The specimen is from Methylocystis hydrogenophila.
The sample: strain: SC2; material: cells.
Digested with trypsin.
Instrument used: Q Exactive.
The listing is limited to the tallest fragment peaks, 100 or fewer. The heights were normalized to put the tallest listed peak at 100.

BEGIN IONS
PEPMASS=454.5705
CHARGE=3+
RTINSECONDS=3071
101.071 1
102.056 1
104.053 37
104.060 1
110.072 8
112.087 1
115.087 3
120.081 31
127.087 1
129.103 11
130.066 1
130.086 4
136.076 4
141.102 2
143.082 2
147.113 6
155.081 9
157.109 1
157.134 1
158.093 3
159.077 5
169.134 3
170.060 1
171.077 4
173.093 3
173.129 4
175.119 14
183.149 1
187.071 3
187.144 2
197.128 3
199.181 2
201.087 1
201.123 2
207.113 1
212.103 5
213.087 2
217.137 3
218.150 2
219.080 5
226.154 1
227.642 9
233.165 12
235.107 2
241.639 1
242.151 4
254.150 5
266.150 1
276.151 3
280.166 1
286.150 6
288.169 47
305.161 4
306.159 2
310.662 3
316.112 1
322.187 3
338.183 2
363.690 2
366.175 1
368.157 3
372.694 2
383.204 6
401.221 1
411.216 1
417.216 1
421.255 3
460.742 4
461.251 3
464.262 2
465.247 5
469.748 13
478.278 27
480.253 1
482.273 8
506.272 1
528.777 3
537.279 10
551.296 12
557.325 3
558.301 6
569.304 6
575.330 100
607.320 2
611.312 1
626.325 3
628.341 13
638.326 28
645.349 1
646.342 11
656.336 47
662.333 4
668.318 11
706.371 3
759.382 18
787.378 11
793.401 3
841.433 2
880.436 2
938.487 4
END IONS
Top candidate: REPVSSMPGVFR [0.99]
Modified residues: none | Chemical formula: C59H96N18O17S | Monoisotopic mass: 1360.6922 Da | Error: -1.8 ppm | Bond coverage: 10 of 11 | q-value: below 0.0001 | Source protein: Delta-aminolevulinic acid dehydratase (hemB, A0ABX6ELS1) | Measured neutral mass: 1360.690 Da
Marked peaks:
imm E	102.056
imm M	104.053
imm R-17	112.087
imm F	120.081
int PG-28	127.087
int PG	155.081
y1-18	157.109
y1-17	158.093
int PV-28	169.134
y1	175.119
int PV	197.128
int SM	219.080
b4^2	241.639
int PGV	254.150
b5-18^2	276.151
b2	286.150
y5^2	288.169
y2-17	305.161
y2	322.187
b3-17	366.175
b3	383.204
int PGVF	401.221
y3	421.255
y4-17	461.251
b4-18	464.262
b4-17	465.247
y4	478.278
b4	482.273
b5-18	551.296
y5-17	558.301
b5	569.304
y5	575.330
a6	628.341
b6-18	638.326
b6	656.336
y6	706.371
a7	759.382
b7	787.378
y7	793.401
y8	880.436